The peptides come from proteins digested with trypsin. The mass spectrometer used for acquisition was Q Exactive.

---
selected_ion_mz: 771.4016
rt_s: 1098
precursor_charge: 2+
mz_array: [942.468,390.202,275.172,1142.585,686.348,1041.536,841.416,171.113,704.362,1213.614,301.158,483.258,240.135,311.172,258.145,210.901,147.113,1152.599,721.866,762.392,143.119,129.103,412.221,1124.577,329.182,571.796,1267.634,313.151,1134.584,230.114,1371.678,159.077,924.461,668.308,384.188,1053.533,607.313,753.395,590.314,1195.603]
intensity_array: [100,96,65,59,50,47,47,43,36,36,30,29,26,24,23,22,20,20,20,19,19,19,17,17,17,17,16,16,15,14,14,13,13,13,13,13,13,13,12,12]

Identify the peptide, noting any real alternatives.
VASAATVTHNTVN[+0.9840]GAK (firm, 99%)

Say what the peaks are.
129.103 [y1-H2O], 143.119 [a2], 147.113 [y1], 159.077 [AS internal], 171.113 [b2], 230.114 [ASA internal], 240.135 [b3-H2O], 258.145 [b3], 275.172 [y3], 311.172 [b4-H2O], 329.182 [b4], 390.202 [y4], 483.258 [b6-H2O], 571.796 [y11++], 590.314 [y6], 607.313 [y12++], 686.348 [y14++], 704.362 [y7], 721.866 [y15++], 762.392 [precursor-H2O++], 841.416 [y8], 924.461 [y9-H2O], 942.468 [y9], 1041.536 [y10], 1053.533 [b11], 1124.577 [y11-H2O], 1134.584 [b12-H2O], 1142.585 [y11], 1152.599 [b12], 1195.603 [y12-H2O], 1213.614 [y12], 1267.634 [b13], 1371.678 [y14]

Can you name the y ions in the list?
y1, y3, y4, y6, y7, y8, y9, y10, y11, y12, y14 and y15.

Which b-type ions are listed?
b2, b3, b4, b11, b12 and b13.

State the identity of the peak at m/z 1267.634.
Identity of m/z 1267.634: b13 - the first 13 residues (VASAATVTHNTVN), charge 1+.

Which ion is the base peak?
m/z 942.468 is labelled y9, which refers to the last 9 residues (THNTVNGAK), charge 1+.